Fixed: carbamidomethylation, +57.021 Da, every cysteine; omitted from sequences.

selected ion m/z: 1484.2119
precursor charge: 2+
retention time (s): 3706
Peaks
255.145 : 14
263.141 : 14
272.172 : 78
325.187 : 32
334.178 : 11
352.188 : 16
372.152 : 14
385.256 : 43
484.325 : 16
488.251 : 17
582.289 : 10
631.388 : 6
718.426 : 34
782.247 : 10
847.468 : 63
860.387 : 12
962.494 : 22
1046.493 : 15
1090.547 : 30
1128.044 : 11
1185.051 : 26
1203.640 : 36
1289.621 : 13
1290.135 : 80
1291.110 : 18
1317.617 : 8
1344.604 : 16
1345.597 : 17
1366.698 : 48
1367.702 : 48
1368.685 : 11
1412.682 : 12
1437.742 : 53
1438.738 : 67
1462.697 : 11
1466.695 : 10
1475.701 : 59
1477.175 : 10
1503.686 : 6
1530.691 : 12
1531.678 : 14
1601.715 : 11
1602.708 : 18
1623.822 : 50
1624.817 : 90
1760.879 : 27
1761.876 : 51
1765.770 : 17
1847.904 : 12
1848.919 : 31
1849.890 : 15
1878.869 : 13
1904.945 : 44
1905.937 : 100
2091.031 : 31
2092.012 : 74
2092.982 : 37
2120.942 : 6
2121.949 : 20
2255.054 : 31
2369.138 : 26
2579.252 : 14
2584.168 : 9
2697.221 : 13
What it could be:
#1 GSSGTPINYWGSHWAYLQDESFVLPR	99%
Mods: none
Molecular formula: C137H191N35O40
Monoisotopic mass: 2966.3988 Da
Backbone bonds with an ion: 18 of 25
Interpreted peaks: y2-NH3 at 255.145, y2 at 272.172, internal PIN at 325.187, internal SFV at 334.178, b5-H2O at 372.152, y3 at 385.256, y4 at 484.325, internal PINY at 488.251, b7-H2O at 582.289, y5 at 631.388, y6 at 718.426, y7 at 847.468, b9-NH3 at 860.387, y8 at 962.494, y9 at 1090.547, y10 at 1203.640, y21++ at 1289.621, b13 at 1344.604, b13 M+1 at 1345.597, y11 at 1366.698, y11 M+1 at 1367.702, y23++ at 1368.685, y12 at 1437.742, y12 M+1 at 1438.738, precursor-NH3++ at 1475.701, b14 at 1530.691, b15 at 1601.715, b15 M+1 at 1602.708, y13 at 1623.822, y13 M+1 at 1624.817, y14 at 1760.879, y14 M+1 at 1761.876, y15 at 1847.904, y16 at 1904.945, y17 at 2091.031, b19 at 2120.942

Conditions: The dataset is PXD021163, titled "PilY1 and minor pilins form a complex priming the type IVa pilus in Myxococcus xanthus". Sample origin: Myxococcus xanthus DK 1622. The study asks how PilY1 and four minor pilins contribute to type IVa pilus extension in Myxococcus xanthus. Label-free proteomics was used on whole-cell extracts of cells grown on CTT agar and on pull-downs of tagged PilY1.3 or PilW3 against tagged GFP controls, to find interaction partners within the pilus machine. The digestion used trypsin. Data acquired on Q Exactive.